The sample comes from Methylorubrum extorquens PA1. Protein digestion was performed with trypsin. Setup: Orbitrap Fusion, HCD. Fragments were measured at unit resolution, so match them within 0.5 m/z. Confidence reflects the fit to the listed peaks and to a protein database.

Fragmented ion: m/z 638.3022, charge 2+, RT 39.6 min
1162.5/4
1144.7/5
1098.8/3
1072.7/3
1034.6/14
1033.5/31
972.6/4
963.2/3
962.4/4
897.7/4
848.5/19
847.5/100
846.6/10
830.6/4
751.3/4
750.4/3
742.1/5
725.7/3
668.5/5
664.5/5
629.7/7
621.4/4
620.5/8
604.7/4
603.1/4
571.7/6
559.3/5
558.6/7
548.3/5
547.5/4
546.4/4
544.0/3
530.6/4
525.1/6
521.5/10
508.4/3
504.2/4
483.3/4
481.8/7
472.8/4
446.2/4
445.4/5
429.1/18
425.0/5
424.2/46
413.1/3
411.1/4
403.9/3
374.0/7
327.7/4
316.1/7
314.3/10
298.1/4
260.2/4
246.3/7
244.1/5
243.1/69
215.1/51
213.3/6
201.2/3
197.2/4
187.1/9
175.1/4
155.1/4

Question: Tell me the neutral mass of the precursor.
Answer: 1274.590 Da, found by subtracting 1.00728 from the m/z and multiplying the difference by 2.

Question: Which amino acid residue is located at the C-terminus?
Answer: It is arginine (R).

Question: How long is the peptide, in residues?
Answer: It has 11 residues.

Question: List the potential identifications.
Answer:
* IEADPNDFQAR: near certain, 99%

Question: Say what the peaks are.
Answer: 847.5 y7 | 243.1 b2 | 215.1 a2 | 424.2 y7++ | 1033.5 y9 | 848.5 y7 isotope | 429.1 b4 | 1034.6 y9 isotope | 521.5 y4 | 314.3 b3 | 246.3 y2 | 1144.7 y10-H2O | 1162.5 y10 | 962.4 y8 | 175.1 y1 | 750.4 y6

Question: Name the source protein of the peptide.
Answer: Co-chaperone YbbN (BK022_18670, A0A1S1P6F6), residues 226 to 236; the same sequence is also encoded elsewhere (other genes: 1).

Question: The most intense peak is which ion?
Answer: For m/z 847.5, the assignment is y7: the last 7 residues (PNDFQAR), charge 1+.

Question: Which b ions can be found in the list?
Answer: b2, b3 and b4.